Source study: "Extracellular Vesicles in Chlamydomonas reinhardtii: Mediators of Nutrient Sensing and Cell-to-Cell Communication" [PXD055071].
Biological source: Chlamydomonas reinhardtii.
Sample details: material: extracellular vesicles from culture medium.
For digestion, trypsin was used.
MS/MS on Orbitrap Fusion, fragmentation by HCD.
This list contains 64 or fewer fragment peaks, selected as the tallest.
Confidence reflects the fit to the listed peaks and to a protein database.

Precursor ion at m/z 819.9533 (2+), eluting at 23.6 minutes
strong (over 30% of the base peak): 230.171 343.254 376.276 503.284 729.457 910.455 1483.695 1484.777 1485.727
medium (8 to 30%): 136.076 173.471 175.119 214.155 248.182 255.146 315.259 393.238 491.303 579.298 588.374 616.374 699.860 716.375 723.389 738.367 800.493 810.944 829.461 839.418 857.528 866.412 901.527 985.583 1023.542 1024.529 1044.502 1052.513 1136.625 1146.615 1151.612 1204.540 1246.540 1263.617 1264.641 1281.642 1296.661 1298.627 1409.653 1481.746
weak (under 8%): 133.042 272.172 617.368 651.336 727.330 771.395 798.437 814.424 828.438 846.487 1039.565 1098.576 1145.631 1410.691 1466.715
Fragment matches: y1 +K[TMT6plex] = 376.276; y2 +D = 491.303; y3 +C[Carbamidomethyl] = 651.336; y4 +S = 738.367; y5 +T = 839.418; y6 +A = 910.455; y7 +I = 1023.542; y8 +I = 1136.625; y9 +C[Carbamidomethyl] = 1296.661; b1 +[TMT6plex]-I = 343.254; b2 +C[Carbamidomethyl] = 503.284; b3 +I = 616.374; b4 +I = 729.457; b5 +A = 800.493; b6 +T = 901.527; b9 +SC[Carbamidomethyl]D = 1263.617; a1 = 315.259; a3 = 588.374; p-H2O^2+ = 810.944; C(cam) immonium = 133.042; whole tag = 230.171
Best match: [TMT6plex]-IC[Carbamidomethyl]IIATSC[Carbamidomethyl]DK[TMT6plex] 99%
Mods: a TMT 6/10/11-plex tag on the N-terminus, carbamidomethylation on C2, carbamidomethylation on C8 and a TMT 6/10/11-plex tag on K10 | Formula: C64[13C]8H125N15[15N]2O21S2 | Theoretical neutral mass: 1637.8886 Da | Bonds covered: 9 of 9 | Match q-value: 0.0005 | Organism: Chlamydomonas reinhardtii | Measured neutral mass: 1637.892 Da